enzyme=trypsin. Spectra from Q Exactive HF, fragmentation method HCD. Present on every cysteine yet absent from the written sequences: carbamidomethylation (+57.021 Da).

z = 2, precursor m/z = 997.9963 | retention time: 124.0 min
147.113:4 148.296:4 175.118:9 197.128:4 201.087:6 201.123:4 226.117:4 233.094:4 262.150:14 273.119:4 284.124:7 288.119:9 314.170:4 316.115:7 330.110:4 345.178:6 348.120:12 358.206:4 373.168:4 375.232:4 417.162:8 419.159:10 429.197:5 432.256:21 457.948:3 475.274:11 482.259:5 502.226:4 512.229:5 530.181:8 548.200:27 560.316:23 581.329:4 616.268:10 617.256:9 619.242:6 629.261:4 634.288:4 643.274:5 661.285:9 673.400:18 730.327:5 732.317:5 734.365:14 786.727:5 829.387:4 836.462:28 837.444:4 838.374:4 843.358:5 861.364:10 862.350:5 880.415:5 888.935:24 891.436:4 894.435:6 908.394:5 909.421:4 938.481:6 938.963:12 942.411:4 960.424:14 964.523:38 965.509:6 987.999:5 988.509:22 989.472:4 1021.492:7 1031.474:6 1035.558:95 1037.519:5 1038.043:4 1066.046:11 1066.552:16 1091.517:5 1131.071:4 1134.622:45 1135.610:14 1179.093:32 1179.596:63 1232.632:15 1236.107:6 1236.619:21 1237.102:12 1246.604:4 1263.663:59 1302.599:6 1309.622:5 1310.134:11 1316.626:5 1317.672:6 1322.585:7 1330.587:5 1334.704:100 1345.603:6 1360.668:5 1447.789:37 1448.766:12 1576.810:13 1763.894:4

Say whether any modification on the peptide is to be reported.
Negative.

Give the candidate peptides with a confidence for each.
MTDAEIAEVAQYIQGLSR (prob. 0.99)

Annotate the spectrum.
175.118 = y1, 201.087 = internal AE, 201.123 = internal LS, 233.094 = b2, 262.150 = y2, 288.119 = internal TDA, 314.170 = internal AEI, 316.115 = internal DAE, 330.110 = b3-H2O, 348.120 = b3, 358.206 = y3-NH3, 375.232 = y3, 417.162 = internal TDAE, 419.159 = b4, 429.197 = internal DAEI, 432.256 = y4, 530.181 = b5-H2O, 548.200 = b5, 560.316 = y5, 643.274 = b6-H2O, 661.285 = b6, 673.400 = y6, 732.317 = b7, 836.462 = y7, 843.358 = b8-H2O, 861.364 = b8, 942.411 = b9-H2O, 960.424 = b9, 964.523 = y8, 989.472 = p-NH3 2+, 1031.474 = b10, 1035.558 = y9, 1134.622 = y10, 1263.663 = y11, 1317.672 = y12-NH3, 1322.585 = b12, 1334.704 = y12, 1447.789 = y13, 1576.810 = y14

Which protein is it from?
C-type cytochrome (JAZ07_02355, A0A9E4N2C4, Candidatus Thiodiazotropha), residues 67 to 84.

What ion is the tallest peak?
Identity of m/z 1334.704: y12 - the last 12 residues (AEVAQYIQGLSR), charge 1+.